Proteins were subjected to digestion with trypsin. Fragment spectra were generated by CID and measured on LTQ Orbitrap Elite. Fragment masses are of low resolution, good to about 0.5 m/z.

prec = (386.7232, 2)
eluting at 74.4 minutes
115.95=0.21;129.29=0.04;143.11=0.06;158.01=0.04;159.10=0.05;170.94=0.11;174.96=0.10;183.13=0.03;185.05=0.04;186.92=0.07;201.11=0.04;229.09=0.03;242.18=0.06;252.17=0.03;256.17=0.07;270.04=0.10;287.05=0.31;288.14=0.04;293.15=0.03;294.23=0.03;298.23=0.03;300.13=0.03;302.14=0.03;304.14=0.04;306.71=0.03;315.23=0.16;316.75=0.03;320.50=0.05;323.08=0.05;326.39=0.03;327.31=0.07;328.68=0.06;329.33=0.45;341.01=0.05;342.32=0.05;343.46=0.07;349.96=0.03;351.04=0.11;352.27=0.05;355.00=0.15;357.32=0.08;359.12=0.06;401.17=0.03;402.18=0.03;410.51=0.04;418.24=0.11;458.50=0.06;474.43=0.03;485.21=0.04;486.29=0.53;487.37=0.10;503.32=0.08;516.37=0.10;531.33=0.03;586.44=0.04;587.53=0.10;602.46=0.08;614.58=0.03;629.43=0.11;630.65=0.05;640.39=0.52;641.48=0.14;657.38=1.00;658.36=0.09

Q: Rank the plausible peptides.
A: VAALMK[+43.0058]P
Assignment confidence: high, 90%
Could also be: -

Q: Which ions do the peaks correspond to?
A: 115.95 y1 +P, 287.05 y2 +K[+43.0058], 418.24 y3 +M, 531.33 y4 +L, 170.94 b2 +VA, 242.18 b3 +A, 355.00 b4 +L, 486.29 b5 +M, 657.38 b6 +K[+43.0058], 329.33 b6^2+, 270.04 y2-NH3, 401.17 y3-NH3, 640.39 b6-NH3, 143.11 a2, 487.37 b5 13C, 641.48 b6-NH3 13C, 658.36 b6 13C

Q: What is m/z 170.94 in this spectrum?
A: That's b2 at m/z 170.94, in other words the first 2 residues (VA), charge 1+.

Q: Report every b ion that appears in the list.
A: b2, b3, b4, b5 and b6.